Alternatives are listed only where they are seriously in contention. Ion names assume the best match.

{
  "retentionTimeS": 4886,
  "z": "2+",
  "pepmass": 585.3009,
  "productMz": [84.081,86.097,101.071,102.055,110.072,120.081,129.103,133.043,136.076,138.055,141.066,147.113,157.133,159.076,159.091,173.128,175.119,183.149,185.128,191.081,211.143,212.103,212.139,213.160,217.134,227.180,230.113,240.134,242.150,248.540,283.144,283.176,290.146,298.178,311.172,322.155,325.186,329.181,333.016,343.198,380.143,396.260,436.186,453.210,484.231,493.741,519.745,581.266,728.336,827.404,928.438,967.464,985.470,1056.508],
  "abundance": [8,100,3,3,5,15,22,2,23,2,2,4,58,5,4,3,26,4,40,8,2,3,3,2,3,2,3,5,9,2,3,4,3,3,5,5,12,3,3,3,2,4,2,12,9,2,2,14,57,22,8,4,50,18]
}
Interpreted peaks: {"y1": 175.119, "y2": 290.146, "y3": 453.210, "y4": 581.266, "y5": 728.336, "y6": 827.404, "y8": 985.470, "y9": 1056.508, "b2": 185.128, "b3": 242.150, "b4": 343.198, "y3-17": 436.186, "y8-18": 967.464, "y8-18^2": 484.231, "b4-18": 325.186, "a2": 157.133, "int(GT-18)": 141.066, "int(GT)": 159.076, "int(AGT-18)": 212.103, "int(AGT)": 230.113, "int(AGTV)": 329.181, "immonium L/I": 86.097, "immonium Q": 101.071, "immonium F": 120.081, "immonium Y": 136.076}
Suggested sequence: LAGTVFQYDR
Match confidence: very high
Also possible: nothing close
Modified residues: none
Calculated monoisotopic mass: 1168.5877 Da
Intensity explained: 80%
Bonds covered: 9 of 9
Organism: Homo sapiens
Precursor neutral mass: 1168.587 Da
Residues whose order the peaks leave open: none

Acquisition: The sample under study is from Homo sapiens. Experimental condition: strain: OVCAR433; material: exosomes from cell culture; health: epithelial ovarian cancer; method: Q Exactive LC-MS/MS. Protein cleavage by trypsin. The data were collected using HCD fragmentation.